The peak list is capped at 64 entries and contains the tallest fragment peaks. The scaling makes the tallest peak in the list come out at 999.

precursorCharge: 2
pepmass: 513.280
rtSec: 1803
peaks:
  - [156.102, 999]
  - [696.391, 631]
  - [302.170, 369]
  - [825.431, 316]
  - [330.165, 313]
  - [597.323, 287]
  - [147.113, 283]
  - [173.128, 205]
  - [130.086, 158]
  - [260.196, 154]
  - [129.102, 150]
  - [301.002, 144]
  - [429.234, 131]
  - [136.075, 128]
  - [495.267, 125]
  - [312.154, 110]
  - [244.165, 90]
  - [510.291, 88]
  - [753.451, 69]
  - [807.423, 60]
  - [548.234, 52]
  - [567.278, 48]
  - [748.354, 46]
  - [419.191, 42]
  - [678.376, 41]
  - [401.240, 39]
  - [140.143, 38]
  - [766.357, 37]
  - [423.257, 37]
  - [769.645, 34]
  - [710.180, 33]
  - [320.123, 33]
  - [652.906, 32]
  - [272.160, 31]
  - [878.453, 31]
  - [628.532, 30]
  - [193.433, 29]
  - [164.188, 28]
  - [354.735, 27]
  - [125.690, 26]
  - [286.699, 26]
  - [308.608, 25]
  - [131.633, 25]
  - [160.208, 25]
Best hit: K[Lactyl]EVSSYIK [90%]
PTMs: lactylation on K1; Formula: C46H76N10O16; Monoisotopic mass: 1024.5441 Da; Explained intensity: 64%; Observed mass: 1024.545 Da; Order taken from the database: none
Identified fragments: 147.113 -> y1, 260.196 -> y2, 423.257 -> y3, 510.291 -> y4, 597.323 -> y5, 696.391 -> y6, 825.431 -> y7, 330.165 -> b2, 429.234 -> b3, 766.357 -> b6, 129.102 -> y1-H2O, 130.086 -> y1-NH3, 678.376 -> y6-H2O, 807.423 -> y7-H2O, 312.154 -> b2-H2O, 748.354 -> b6-H2O, 173.128 -> a1, 302.170 -> a2, 401.240 -> a3, 136.075 -> immonium Y

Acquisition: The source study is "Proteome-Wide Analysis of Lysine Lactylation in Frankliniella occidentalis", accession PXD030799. This one is from Frankliniella sp. BIOUG14947-G11. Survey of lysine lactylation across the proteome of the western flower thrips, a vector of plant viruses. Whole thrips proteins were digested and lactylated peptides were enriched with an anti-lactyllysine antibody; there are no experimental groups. Sample conditions: material: whole insect; extract: anti-lactyllysine immunoaffinity enrichment. The proteins had been digested by trypsin. Setup: Q Exactive HF, HCD.